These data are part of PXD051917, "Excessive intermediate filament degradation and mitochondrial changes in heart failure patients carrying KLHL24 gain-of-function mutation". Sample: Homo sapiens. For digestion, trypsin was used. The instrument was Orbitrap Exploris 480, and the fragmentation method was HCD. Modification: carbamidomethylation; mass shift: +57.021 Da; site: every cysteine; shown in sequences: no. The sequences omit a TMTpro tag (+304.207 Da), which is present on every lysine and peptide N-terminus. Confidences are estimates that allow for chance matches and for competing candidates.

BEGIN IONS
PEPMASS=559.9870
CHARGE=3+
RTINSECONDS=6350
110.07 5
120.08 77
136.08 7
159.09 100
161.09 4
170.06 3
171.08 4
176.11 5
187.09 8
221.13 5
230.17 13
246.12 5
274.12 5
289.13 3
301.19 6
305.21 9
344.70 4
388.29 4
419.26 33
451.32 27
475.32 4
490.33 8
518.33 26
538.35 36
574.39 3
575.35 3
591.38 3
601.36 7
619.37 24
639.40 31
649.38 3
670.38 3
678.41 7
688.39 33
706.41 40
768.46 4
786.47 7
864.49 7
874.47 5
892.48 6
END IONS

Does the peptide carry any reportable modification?
No, nothing to report.

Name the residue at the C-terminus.
K = lysine.

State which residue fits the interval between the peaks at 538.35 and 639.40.
The interval measures 101.05 and matches threonine (T), residue mass 101.05.

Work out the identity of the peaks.
159.09 = imm W; 120.08 = imm F; 706.41 = b4; 538.35 = y2; 688.39 = b4-H2O; 419.26 = b1; 639.40 = y3; 451.32 = y1; 518.33 = b2; 619.37 = b3; 305.21 = whole tag; 490.33 = a2; 864.49 = a5; 786.47 = y4; 601.36 = b3-H2O; 678.41 = a4; 892.48 = b5; 246.12 = SW-CO internal; 874.47 = b5-H2O; 274.12 = SW internal; 768.46 = y4-H2O; 591.38 = a3

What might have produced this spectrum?
NVTSWFTSK
Match confidence: confident
Runners-up: n/a

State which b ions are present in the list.
b1, b2, b3, b4 and b5.

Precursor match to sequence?
Error in ppm: +0.5 (calculated m/z 559.9867).

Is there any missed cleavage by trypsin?
Count: 0.